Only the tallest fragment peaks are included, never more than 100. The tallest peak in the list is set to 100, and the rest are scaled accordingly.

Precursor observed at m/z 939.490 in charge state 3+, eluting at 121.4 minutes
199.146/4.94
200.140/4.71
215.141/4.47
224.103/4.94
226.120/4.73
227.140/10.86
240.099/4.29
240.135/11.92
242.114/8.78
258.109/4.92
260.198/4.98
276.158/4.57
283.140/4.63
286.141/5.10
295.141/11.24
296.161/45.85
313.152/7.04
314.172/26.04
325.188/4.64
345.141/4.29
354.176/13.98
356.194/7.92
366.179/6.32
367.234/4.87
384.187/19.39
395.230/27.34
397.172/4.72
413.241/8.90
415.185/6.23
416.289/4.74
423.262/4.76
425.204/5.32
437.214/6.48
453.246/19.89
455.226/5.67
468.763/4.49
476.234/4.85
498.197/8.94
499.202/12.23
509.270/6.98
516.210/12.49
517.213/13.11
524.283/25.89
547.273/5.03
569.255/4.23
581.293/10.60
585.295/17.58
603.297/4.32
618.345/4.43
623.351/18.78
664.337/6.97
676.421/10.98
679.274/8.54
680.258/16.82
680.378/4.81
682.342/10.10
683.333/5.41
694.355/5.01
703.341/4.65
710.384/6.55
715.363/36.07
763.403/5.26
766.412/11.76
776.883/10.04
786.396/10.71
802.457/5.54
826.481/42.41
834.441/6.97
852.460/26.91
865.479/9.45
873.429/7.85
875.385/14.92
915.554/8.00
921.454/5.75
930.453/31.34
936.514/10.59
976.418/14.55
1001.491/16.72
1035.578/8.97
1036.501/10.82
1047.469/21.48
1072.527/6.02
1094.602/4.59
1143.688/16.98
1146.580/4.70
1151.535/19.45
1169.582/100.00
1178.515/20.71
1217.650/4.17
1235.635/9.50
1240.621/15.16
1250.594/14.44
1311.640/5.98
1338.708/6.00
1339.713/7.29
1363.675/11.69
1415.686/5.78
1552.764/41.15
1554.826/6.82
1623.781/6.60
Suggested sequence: [+42.0106]-LASVPAGGAVAVSAAPGSAAPAAGSAPAAAEEK
Match probability: 99%
Formula: C121H198N34O43
Matched intensity: 51%
Cleavages seen: 21 of 32
Protein's organism: Homo sapiens
Observed mass: 2815.448 Da
Peak annotations: [(1169.582, "y(13)"), (296.161, "b(3)-H2O"), (1552.764, "y(18)"), (715.363, "y(7)"), (930.453, "y(10)"), (395.230, "b(4)-H2O"), (314.172, "b(3)"), (453.246, "PAGGAV internal"), (384.187, "PGSAA internal"), (585.295, "y(13)(2+)"), (1001.491, "y(11)"), (1240.621, "y(14)"), (354.176, "PAGGA internal"), (240.135, "AAP internal"), (766.412, "b(9)"), (227.140, "b(2)"), (786.396, "y(8)"), (936.514, "b(11)"), (776.883, "y(18)(2+)"), (865.479, "b(10)"), (1035.578, "b(12)"), (413.241, "b(4)"), (242.114, "PGS internal"), (873.429, "y(9)"), (313.152, "APGS internal"), (1623.781, "y(19)"), (437.214, "y(9)(2+)"), (1072.527, "y(12)"), (1311.640, "y(15)"), (455.226, "PAAGSA internal"), (547.273, "y(5)"), (199.146, "a(2)"), (224.103, "PGS-H2O internal"), (476.234, "y(4)"), (226.120, "PAG internal"), (325.188, "VPAG internal"), (283.140, "PAGG internal"), (276.158, "y(2)"), (569.255, "PAAAEE internal")]

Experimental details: Species sampled: Homo sapiens. Experimental condition: strain: OVISE; material: cultured cells; genotype: ARID1A mutant with tet-inducible wild-type ARID1A; treatment: doxycycline (ARID1A induction); dose: 1 µg/ml; time: 96 h; medium: RPMI 1640 with 10% fetal calf serum. Proteins were proteolysed with trypsin. Fragmentation by HCD.